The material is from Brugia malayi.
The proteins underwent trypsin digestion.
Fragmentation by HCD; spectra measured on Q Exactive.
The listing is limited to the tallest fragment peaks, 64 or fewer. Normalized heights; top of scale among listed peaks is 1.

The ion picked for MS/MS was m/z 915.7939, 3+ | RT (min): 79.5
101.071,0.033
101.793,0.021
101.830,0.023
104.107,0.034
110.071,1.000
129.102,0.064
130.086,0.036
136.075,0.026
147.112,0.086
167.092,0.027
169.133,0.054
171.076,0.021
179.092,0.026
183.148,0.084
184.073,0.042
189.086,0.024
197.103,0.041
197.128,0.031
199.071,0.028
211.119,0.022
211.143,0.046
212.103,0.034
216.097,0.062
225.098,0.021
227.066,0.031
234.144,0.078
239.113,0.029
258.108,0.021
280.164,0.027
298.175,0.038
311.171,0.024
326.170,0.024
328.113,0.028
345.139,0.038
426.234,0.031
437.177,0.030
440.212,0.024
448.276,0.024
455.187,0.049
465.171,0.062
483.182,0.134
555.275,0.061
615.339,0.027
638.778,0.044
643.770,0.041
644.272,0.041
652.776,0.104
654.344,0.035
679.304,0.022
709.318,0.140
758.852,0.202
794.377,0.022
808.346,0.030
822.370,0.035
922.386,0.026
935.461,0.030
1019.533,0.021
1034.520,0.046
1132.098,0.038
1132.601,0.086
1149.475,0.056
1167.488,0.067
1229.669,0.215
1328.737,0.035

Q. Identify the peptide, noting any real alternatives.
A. [Acetyl]-SDTHPVENSASHLVPLSQEVQTISK
Chance of being right: 0.99

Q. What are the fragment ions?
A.
immonium Q 101.071
immonium H 110.071
y1-H2O 129.102
y1-NH3 130.086
y1 147.112
int PV-CO 169.133
int PL-CO 183.148
int SH-CO 197.103
int PV 197.128
int TH-CO 211.119
int PL 211.143
int SQ 216.097
int SH 225.098
b2-H2O 227.066
y2 234.144
int TH 239.113
int QE 258.108
int PLS-H2O 280.164
int PLS 298.175
int PVE 326.170
b3-H2O 328.113
int SQE 345.139
int PLSQ 426.234
int PVEN 440.212
y4 448.276
a4 455.187
b4-H2O 465.171
b4 483.182
int PLSQE 555.275
y11²⁺ 615.339
b12-H2O²⁺ 643.770
b12-H2O²⁺ 13C 644.272
b12²⁺ 652.776
int PLSQEV 654.344
b6 679.304
b13²⁺ 709.318
b14²⁺ 758.852
b7 808.346
b8 922.386
y9 1019.533
y21²⁺ 1132.098
y21²⁺ 13C 1132.601
b11-H2O 1149.475
b11 1167.488
y11 1229.669
y12 1328.737

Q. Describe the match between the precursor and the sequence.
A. Calculated m/z 915.7945 implies an error of -0.7 ppm.

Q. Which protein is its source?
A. BMA-DYLT-1 (Bma-dylt-1, A0A1U7F4D5), residues 2 to 26.